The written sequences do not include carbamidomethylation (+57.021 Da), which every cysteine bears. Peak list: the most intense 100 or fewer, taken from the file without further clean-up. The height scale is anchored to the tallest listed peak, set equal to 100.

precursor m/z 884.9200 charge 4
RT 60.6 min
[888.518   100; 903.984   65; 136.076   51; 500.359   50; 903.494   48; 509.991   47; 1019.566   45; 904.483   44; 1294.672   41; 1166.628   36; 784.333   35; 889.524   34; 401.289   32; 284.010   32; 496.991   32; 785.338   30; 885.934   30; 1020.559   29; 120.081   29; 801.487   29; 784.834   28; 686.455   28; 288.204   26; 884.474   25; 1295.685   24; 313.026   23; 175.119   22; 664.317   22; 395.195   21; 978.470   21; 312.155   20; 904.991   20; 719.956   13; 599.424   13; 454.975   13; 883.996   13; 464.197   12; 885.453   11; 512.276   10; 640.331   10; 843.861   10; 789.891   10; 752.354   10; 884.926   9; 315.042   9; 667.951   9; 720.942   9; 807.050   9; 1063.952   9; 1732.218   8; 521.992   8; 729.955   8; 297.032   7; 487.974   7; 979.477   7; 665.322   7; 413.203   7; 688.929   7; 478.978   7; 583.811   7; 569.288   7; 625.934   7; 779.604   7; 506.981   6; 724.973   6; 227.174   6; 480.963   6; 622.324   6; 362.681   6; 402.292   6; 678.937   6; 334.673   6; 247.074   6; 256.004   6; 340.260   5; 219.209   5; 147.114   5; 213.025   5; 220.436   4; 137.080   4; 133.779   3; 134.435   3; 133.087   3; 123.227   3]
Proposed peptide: MFGQSISGGIDMDGN(+0.98)GYPDVTVGAFMSDSVVLLR, uncertain; else MFGQSISGGIDMDGNGYPDVTVGAFMSDSVVLLR isolated at M+1, outside chance
Neutral mass: 3535.651 Da
Ion assignments, taking the likeliest candidate:
ion	m/z
imm. F	120.081
imm. Y	136.076
imm. Y isotope	137.080
y1	175.119
internal LL	227.174
internal DM	247.074
y2	288.204
internal PDV	312.155
y3	401.289
y3 isotope	402.292
internal PDVT	413.203
b4	464.197
y4	500.359
internal PDVTV	512.276
y10^2	583.811
y5	599.424
b6	664.317
b6 isotope	665.322
y6	686.455
y7	801.487
y8	888.518
y8 isotope	889.524
y17^2	903.494
b10	978.470
b10 isotope	979.477
y9	1019.566
y10	1166.628
y12	1294.672
y12 isotope	1295.685

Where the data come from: The biological material was derived from Homo sapiens. Protease for the digest: trypsin. Fragmentation used: HCD.